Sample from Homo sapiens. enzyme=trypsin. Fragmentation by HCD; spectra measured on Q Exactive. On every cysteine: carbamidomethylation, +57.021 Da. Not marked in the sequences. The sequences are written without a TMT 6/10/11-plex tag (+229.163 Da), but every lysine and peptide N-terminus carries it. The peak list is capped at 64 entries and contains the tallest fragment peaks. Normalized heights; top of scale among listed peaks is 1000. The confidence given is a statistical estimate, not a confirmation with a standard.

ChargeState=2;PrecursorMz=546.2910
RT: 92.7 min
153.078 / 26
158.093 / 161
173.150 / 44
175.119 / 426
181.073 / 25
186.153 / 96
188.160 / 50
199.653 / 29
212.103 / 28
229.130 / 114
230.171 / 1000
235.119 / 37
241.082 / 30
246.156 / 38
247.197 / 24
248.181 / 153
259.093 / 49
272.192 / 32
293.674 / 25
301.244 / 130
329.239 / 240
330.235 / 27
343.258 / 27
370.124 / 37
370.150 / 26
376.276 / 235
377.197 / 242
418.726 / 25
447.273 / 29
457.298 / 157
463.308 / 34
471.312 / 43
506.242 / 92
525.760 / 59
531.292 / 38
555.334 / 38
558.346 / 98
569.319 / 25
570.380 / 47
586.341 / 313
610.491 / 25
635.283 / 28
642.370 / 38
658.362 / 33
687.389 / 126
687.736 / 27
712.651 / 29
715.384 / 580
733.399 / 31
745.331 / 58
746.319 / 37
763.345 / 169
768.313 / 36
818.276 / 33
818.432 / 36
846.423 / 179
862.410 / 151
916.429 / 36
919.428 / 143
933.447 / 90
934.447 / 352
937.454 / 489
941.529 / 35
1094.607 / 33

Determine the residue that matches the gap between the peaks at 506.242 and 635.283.
The step is 129.041; glutamate (E) has residue mass 129.043 and matches it.

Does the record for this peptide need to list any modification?
No modifications to list.

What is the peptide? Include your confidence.
1. VQEEMAR (prob. 99%)

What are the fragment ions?
158.093 y1-NH3+, 175.119 y1+, 229.130 y2-NH3+, 230.171 tag ion, 241.082 internal-EE-H2O, 246.156 y2+, 259.093 internal-EE, 301.244 a1+, 329.239 b1+, 377.197 y3+, 457.298 b2+, 506.242 y4+, 558.346 a3+, 569.319 b3-NH3+, 586.341 b3+, 635.283 y5+, 687.389 a4+, 715.384 b4+, 745.331 y6-H2O+, 746.319 y6-NH3+, 763.345 y6+, 818.432 a5+, 846.423 b5+

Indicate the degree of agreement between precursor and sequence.
Since the calculated m/z is 546.2895, the error works out to +2.8 ppm.

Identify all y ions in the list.
y1, y2, y3, y4, y5 and y6.

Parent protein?
Protein mono-ADP-ribosyltransferase PARP9 (PARP9, Q8IXQ6), residues 607 to 613.